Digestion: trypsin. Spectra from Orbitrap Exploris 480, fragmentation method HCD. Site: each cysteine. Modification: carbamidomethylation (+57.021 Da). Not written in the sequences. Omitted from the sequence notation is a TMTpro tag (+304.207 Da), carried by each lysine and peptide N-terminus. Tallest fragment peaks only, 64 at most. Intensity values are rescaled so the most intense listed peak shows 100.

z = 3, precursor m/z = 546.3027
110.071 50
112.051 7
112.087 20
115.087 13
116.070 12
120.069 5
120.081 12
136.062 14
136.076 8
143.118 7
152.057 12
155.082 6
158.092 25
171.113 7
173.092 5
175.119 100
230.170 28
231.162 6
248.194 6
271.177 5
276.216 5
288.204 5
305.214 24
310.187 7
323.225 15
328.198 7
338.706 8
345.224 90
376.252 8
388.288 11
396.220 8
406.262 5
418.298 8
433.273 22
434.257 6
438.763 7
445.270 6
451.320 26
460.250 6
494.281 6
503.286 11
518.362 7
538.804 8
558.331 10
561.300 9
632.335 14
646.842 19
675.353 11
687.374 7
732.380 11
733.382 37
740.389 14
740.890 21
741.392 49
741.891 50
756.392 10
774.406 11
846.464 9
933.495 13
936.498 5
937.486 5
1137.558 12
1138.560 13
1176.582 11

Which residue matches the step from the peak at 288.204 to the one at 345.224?
Taking the difference yields 57.020, in agreement with glycine (G), residue mass 57.021.

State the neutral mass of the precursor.
1635.886 Da, the result of (m/z minus 1.00728) times 3.

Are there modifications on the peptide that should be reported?
None.

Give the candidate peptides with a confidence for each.
RNESLTATDGLR
Estimated confidence: 0.99
Lower-ranked matches: none

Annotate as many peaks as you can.
112.087 [imm. R-17], 143.118 [internal-GL-28], 155.082 [internal-TA-18], 158.092 [y1-17], 171.113 [internal-GL], 173.092 [internal-TA], 175.119 [y1], 231.162 [b1^2], 271.177 [y2-17], 288.204 [y2], 305.214 [tag ion], 328.198 [y3-17], 345.224 [y3], 396.220 [b4^2], 460.250 [y4], 494.281 [b6-18^2], 503.286 [b6^2], 538.804 [b7^2], 558.331 [b2-17], 561.300 [y5], 632.335 [y6], 646.842 [b9^2], 675.353 [b10^2], 687.374 [b3-17], 733.382 [y7], 774.406 [b4-17], 846.464 [y8], 933.495 [y9], 1176.582 [y11]

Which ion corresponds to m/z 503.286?
It is b6^2 at m/z 503.286: the first 6 residues (RNESLT), charge 2+.

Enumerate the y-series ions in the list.
y1, y2, y3, y4, y5, y6, y7, y8, y9 and y11.

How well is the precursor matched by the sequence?
The deviation from the calculated m/z of 546.3028 is -0.1 ppm.